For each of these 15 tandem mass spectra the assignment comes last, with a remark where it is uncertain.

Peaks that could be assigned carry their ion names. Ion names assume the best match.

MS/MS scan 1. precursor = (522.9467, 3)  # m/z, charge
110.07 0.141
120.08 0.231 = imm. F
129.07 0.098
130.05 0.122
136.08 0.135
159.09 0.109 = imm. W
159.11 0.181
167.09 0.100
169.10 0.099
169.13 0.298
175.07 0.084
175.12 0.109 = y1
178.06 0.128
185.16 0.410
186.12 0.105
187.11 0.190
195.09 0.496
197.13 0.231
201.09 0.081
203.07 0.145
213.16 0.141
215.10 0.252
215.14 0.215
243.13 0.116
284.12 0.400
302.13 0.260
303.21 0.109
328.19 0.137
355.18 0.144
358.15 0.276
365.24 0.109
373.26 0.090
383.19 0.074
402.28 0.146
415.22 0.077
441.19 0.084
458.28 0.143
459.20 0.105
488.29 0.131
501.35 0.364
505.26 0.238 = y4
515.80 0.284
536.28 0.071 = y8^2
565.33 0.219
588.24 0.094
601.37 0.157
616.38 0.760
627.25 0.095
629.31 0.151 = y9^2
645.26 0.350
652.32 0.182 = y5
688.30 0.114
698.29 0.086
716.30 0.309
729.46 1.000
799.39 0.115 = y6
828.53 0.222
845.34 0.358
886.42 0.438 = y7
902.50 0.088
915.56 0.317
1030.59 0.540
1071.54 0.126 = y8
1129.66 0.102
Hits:
1) IPVWK[+57.0215]SFFGC[+57.0215]LR - 40%
2) none of these - 60%
Measured neutral mass: 1565.818 Da

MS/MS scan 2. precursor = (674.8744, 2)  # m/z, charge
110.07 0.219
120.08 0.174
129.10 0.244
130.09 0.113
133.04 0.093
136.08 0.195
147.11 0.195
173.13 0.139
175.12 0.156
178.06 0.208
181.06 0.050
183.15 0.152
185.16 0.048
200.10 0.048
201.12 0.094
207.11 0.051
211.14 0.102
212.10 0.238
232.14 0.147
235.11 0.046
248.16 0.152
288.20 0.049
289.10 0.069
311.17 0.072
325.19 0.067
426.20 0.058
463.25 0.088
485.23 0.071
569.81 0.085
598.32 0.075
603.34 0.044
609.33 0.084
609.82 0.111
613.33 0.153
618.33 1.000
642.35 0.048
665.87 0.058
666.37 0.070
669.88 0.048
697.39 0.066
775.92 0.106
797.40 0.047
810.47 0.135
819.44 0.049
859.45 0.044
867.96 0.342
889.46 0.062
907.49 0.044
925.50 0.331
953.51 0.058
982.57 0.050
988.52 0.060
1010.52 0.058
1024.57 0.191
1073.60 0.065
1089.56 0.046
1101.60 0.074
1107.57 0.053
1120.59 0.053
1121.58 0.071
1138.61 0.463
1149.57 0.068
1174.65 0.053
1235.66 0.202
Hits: no reliable match
Measured neutral mass: 1347.734 Da

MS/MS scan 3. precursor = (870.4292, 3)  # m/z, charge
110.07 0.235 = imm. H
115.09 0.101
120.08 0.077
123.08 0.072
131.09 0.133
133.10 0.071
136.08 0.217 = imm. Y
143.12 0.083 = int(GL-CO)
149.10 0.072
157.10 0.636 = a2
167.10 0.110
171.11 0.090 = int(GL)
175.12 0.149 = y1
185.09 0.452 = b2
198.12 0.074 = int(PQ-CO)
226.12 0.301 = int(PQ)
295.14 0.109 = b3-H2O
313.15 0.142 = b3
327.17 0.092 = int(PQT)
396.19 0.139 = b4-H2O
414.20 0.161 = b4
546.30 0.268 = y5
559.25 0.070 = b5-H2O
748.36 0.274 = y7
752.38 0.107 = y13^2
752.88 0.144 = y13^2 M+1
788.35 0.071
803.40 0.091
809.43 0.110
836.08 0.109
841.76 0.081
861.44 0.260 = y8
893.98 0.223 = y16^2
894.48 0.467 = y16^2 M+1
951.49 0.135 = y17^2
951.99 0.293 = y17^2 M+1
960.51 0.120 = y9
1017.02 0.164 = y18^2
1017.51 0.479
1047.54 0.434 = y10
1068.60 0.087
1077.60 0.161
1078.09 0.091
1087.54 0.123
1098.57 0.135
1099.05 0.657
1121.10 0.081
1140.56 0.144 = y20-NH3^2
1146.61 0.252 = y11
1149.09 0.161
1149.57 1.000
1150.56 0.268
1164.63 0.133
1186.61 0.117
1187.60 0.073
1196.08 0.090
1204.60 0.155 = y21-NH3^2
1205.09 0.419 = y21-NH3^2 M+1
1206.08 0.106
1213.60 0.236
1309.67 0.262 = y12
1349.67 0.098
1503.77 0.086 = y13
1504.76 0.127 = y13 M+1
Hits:
1) SPQTYMDGLLH[+57.0215]YVSVISDNSGLR - 90%
Molecular formula: C113H177N31O38S
Measured neutral mass: 2608.266 Da

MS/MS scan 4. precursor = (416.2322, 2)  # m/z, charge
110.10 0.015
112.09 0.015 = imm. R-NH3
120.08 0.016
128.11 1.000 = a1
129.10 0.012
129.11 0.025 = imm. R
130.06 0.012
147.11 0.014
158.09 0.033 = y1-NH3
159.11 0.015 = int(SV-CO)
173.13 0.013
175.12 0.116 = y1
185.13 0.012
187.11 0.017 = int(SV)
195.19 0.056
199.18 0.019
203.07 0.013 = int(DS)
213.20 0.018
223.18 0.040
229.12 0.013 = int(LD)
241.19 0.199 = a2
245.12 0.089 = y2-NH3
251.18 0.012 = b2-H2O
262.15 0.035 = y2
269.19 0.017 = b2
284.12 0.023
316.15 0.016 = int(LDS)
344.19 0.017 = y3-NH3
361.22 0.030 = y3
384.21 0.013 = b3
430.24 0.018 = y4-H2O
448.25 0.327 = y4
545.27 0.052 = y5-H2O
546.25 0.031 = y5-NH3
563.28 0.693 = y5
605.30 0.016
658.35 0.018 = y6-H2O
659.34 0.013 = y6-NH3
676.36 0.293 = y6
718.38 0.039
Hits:
1) [+42.0106]-LLDSVSR - 85%
2) none of these - 15%
Molecular formula: C35H62N10O13
Measured neutral mass: 830.450 Da

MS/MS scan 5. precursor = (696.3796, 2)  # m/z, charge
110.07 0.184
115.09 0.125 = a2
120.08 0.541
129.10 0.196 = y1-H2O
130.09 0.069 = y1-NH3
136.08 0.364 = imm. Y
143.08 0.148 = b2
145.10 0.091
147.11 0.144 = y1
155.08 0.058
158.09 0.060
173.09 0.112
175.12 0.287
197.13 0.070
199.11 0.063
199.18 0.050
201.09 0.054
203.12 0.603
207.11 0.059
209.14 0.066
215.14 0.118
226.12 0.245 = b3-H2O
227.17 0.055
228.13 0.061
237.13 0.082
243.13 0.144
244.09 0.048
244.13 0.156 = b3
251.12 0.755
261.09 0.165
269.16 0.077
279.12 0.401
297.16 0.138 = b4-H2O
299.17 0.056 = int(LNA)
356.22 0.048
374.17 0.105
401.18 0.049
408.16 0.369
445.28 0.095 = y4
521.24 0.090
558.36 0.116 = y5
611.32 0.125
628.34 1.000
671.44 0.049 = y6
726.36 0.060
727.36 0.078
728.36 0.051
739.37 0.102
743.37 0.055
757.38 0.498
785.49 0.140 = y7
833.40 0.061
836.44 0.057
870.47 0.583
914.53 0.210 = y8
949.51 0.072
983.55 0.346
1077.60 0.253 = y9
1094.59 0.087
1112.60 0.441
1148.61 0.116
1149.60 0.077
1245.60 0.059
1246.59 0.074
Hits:
1) AATAYENILNAIK - 99%
Molecular formula: C62H102N16O20
Measured neutral mass: 1390.745 Da

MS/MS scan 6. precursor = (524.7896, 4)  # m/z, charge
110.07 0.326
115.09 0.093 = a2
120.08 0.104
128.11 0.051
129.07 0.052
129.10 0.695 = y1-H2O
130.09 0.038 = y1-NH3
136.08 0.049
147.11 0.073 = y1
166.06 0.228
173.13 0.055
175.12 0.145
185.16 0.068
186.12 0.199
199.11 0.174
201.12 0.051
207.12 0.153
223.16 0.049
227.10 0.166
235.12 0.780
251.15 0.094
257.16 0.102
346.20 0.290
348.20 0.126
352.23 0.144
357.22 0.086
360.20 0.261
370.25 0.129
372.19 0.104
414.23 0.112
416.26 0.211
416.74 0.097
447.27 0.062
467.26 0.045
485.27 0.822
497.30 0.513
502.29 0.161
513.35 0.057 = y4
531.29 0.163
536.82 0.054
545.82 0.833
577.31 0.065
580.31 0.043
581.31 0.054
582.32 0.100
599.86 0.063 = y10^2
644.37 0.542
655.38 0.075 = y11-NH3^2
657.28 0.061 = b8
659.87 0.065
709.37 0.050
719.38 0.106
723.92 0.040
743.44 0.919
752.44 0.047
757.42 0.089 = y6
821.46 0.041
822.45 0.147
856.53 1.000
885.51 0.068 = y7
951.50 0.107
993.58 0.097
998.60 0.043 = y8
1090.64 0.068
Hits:
1) AASASES[-18.0106]ALQTVIKEDLPRK - 10%
2) AASAS[-18.0106]ESALQTVIKEDLPRK - 10%
3) AAS[-18.0106]ASESALQTVIKEDLPRK - 10%
4) AASASE[-18.0106]SALQTVIKEDLPRK - 5%
5) none of these - 65%
Measured neutral mass: 2095.129 Da

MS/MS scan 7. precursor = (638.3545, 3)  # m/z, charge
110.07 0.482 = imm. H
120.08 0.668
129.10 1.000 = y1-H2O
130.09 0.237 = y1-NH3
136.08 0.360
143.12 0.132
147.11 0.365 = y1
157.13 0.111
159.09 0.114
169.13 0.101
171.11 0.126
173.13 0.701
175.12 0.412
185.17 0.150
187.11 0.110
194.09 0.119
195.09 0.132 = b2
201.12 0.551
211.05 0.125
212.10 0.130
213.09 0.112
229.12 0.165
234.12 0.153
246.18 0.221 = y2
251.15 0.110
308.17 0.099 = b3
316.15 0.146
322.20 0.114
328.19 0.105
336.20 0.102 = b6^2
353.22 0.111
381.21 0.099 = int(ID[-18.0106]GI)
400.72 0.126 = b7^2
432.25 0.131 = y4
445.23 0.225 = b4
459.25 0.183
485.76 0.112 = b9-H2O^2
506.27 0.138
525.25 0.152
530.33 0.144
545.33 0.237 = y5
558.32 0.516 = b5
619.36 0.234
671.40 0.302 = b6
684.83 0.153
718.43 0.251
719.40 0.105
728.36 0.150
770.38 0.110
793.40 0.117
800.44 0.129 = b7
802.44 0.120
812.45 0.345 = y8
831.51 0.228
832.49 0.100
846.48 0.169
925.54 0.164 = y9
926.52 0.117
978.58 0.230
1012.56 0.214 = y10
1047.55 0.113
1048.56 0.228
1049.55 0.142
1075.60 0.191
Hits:
1) GHLHLLETSID[-18.0106]GILADVK - 70%
2) GHLHLLETS[-18.0106]IDGILADVK - 15%
3) none of these - 15%
Measured neutral mass: 1912.042 Da

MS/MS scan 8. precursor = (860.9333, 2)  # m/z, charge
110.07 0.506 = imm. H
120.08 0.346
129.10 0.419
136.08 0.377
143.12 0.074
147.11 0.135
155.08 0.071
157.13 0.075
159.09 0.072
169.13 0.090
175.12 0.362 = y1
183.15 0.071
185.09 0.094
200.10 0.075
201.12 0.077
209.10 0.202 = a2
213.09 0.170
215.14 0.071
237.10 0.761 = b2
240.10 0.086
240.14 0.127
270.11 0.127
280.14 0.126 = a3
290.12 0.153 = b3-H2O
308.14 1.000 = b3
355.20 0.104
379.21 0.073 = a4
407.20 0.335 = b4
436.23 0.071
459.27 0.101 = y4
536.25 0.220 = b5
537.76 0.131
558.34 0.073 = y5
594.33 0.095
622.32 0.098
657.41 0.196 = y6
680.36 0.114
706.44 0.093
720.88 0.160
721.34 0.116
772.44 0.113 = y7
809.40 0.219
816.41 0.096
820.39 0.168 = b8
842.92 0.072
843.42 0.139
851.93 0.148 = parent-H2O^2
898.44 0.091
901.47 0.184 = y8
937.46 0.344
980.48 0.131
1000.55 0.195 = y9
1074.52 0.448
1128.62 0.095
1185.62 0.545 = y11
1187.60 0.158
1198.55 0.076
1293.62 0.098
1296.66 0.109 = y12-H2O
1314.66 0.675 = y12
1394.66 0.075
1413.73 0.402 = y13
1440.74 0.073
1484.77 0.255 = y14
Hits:
1) [+27.9949]-AHAVEGQVEDVVGNLR - 85%
2) none of these - 15%
Molecular formula: C72H117N23O26
Measured neutral mass: 1719.852 Da

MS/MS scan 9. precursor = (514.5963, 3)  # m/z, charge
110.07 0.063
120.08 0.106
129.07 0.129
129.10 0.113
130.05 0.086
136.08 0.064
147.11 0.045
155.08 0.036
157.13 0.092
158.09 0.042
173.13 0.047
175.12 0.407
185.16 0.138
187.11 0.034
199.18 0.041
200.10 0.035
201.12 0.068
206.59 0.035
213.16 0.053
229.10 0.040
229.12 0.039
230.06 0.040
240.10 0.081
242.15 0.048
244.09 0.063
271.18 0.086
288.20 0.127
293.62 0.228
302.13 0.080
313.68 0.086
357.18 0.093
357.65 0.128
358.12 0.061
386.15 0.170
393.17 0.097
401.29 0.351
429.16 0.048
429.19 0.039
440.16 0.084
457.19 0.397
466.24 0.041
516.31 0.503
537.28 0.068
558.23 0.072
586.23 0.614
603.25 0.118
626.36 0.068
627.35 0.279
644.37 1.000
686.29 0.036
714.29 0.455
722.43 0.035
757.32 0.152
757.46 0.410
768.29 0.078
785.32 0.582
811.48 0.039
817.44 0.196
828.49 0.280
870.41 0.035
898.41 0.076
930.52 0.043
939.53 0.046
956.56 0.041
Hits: no reliable match
Measured neutral mass: 1540.767 Da

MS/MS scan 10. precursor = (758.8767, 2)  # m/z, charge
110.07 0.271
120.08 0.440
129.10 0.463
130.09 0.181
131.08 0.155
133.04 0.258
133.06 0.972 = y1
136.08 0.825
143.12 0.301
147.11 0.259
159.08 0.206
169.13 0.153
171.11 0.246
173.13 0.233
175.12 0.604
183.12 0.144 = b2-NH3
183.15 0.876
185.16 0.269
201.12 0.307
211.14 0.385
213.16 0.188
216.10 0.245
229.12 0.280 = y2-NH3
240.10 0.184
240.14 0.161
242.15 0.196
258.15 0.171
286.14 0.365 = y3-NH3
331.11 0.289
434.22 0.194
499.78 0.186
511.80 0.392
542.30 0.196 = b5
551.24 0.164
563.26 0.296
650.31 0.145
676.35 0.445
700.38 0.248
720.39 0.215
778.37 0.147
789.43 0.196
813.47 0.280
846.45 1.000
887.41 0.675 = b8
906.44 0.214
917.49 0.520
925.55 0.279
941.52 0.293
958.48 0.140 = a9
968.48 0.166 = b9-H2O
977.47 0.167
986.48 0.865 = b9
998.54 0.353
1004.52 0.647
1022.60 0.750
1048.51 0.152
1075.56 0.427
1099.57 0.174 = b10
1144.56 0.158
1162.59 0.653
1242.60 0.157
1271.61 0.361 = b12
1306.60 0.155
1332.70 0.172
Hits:
1) KANDITDEVLDGLN - 90%
Molecular formula: C63H105N17O26
Measured neutral mass: 1515.739 Da

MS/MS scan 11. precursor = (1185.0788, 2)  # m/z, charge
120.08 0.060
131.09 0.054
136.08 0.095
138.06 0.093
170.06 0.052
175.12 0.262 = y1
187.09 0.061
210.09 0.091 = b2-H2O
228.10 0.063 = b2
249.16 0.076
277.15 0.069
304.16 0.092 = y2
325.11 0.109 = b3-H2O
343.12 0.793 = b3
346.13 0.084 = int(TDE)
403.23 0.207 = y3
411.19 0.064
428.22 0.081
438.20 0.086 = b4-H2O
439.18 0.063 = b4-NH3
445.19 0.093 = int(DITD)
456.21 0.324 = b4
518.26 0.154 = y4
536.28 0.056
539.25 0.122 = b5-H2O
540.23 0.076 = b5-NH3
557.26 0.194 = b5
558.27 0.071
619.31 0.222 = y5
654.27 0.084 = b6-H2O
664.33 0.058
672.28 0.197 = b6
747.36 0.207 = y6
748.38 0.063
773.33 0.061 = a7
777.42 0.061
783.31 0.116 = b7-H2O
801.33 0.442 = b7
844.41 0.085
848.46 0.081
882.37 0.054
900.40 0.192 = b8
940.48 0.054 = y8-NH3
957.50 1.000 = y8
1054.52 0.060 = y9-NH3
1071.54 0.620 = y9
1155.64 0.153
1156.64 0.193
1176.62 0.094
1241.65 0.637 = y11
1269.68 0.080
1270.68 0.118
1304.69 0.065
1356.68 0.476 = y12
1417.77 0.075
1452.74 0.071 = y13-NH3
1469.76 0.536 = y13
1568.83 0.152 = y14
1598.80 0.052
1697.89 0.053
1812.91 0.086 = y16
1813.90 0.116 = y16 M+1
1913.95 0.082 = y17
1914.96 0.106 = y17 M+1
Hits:
1) [+42.0106]-ANDITDEVLDGLNPIQTDVER - 65%
2) none of these - 35%
Measured neutral mass: 2368.143 Da

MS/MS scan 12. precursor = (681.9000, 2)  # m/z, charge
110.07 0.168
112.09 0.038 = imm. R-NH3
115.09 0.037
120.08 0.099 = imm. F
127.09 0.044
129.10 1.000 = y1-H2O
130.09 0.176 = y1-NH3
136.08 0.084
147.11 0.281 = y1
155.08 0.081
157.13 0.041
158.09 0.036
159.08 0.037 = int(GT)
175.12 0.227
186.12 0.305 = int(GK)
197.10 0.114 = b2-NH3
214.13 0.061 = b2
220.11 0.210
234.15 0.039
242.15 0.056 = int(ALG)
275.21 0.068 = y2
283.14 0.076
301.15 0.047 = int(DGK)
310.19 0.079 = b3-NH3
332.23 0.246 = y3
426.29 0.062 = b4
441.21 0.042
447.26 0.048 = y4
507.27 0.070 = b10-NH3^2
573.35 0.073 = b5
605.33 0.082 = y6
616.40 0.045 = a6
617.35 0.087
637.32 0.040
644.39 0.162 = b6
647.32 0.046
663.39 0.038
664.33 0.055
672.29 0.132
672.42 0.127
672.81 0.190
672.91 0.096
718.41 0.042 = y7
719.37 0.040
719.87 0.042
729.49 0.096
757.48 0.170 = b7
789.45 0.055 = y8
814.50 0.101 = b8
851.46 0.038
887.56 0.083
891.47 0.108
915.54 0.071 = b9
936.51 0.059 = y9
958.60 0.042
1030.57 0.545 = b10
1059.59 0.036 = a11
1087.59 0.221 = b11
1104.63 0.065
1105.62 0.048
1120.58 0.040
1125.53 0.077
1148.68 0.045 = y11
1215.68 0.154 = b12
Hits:
1) GRLVFALGTDGKK selected as M+1 - 99%
Molecular formula: C61H104N18O17
Measured neutral mass: 1361.785 Da (M+1 peak)

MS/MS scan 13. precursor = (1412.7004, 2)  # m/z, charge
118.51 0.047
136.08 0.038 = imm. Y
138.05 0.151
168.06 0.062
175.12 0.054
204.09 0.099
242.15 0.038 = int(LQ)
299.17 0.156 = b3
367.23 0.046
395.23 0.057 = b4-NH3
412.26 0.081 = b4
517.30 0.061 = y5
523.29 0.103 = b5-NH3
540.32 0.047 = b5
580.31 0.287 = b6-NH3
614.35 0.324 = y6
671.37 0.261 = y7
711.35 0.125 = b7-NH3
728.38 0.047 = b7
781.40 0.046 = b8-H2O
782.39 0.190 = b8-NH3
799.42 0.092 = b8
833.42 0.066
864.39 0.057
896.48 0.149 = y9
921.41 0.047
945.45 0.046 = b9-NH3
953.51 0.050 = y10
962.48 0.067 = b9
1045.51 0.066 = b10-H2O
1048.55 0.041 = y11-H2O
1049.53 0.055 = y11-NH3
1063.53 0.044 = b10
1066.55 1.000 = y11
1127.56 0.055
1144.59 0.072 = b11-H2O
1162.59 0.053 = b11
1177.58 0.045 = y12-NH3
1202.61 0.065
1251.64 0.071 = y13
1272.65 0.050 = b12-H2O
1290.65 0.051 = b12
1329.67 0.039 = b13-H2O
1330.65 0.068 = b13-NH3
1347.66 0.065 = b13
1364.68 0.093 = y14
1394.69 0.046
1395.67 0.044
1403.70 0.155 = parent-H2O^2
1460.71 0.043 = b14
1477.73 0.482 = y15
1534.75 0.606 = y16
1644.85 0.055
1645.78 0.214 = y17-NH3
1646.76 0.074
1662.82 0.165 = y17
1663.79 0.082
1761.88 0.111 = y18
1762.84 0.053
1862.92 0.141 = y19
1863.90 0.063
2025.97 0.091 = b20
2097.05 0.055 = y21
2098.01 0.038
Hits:
1) QGLLQGMAYTVQGP[+15.9949]P[+15.9949]GQP[+15.9949]GPQGPP[+15.9949]GISK - 75%
2) none of these - 25%
Measured neutral mass: 2823.386 Da

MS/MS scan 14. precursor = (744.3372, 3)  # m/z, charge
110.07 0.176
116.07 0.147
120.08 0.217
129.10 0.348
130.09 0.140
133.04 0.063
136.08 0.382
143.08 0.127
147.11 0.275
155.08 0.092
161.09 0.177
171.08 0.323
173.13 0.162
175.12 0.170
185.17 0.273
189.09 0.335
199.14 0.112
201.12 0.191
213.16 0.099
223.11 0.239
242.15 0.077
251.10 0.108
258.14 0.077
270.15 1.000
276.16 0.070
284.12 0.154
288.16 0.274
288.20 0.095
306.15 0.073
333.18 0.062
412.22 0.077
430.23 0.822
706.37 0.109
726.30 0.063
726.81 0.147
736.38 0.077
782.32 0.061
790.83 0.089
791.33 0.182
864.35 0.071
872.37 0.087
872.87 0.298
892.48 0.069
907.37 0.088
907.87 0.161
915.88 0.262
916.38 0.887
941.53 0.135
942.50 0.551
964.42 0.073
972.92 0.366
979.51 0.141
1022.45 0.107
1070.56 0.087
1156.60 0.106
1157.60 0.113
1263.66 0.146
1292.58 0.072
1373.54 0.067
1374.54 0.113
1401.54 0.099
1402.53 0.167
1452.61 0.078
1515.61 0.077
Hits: no peptide assigned
Measured neutral mass: 2229.990 Da

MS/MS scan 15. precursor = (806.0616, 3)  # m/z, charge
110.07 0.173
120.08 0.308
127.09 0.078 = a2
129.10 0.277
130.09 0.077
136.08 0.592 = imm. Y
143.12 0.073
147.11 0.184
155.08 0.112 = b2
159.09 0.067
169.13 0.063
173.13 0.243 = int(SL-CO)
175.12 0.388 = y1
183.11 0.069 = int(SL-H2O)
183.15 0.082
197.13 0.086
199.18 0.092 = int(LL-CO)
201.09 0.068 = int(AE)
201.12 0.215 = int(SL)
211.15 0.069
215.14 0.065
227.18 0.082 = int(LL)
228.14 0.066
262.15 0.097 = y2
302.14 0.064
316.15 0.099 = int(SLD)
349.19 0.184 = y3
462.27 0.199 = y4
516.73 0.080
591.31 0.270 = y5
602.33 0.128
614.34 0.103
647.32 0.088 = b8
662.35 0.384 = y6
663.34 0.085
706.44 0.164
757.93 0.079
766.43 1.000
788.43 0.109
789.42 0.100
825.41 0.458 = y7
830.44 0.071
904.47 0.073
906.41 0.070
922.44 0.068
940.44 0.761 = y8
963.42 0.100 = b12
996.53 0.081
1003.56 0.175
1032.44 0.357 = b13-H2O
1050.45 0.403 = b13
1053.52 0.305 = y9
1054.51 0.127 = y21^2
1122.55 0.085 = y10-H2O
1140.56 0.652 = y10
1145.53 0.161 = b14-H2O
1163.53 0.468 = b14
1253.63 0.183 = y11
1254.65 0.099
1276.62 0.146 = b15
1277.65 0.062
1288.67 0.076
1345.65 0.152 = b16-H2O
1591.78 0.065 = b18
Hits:
1) GPPGPP[+15.9949]GASGDGSLLSLDYAELSSR - 60%
2) GPP[+15.9949]GPPGASGDGSLLSLDYAELSSR - 10%
3) none of these - 30%
Measured neutral mass: 2415.163 Da

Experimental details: Species sampled: Homo sapiens. Conditions of this sample: material: integrin adhesion complexes from keratinocytes; time: 72 h culture; extract: DTBP-crosslinked integrin adhesion complex isolation, in-gel trypsin digestion. Digestion was done with trypsin. Data acquired on Q Exactive HF.